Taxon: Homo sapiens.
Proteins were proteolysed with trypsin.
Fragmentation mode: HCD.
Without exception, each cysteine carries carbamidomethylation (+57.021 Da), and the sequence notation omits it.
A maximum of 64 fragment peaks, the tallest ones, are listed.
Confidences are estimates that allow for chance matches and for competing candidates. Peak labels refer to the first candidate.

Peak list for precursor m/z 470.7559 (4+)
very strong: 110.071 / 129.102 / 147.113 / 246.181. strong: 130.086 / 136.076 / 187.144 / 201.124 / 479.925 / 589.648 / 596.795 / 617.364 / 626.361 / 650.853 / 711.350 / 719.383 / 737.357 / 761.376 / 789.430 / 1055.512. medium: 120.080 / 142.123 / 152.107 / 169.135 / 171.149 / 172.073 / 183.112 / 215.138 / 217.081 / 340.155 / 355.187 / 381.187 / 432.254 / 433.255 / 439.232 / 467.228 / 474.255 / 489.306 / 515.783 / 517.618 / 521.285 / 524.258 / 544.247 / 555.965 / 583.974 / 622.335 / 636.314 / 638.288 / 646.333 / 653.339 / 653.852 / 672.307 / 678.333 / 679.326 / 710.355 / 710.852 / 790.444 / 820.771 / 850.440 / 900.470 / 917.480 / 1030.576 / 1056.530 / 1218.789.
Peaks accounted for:
m/z 110.071: imm(H)
m/z 129.102: y1-H2O
m/z 130.086: y1-NH3
m/z 136.076: imm(Y)
m/z 147.113: y1
m/z 172.073: GN internal
m/z 187.144: a2
m/z 215.138: b2
m/z 217.081: TD internal
m/z 246.181: y2
m/z 381.187: HKD internal
m/z 467.228: TDIH internal
m/z 479.925: y12^3
m/z 489.306: y4
m/z 515.783: y8^2
m/z 517.618: y13^3
m/z 544.247: YHKD internal
m/z 555.965: y14^3
m/z 589.648: y15^3
m/z 622.335: y10^2
m/z 626.361: y5
m/z 650.853: y11^2
m/z 719.383: y12^2
m/z 789.430: y6
m/z 850.440: b8
m/z 900.470: y7-NH3
m/z 917.480: y7
m/z 1030.576: y8
Peptide matches:
- LTDIHGNVLQYHKDVK [very high, 99%]
Calculated monoisotopic mass: 1878.9952 Da
Backbone bonds with an ion: 13 of 15
Source protein: 3'(2'),5'-bisphosphate nucleotidase 1 (BPNT1, O95861)
Order taken from the database: N7-V8, K13-D14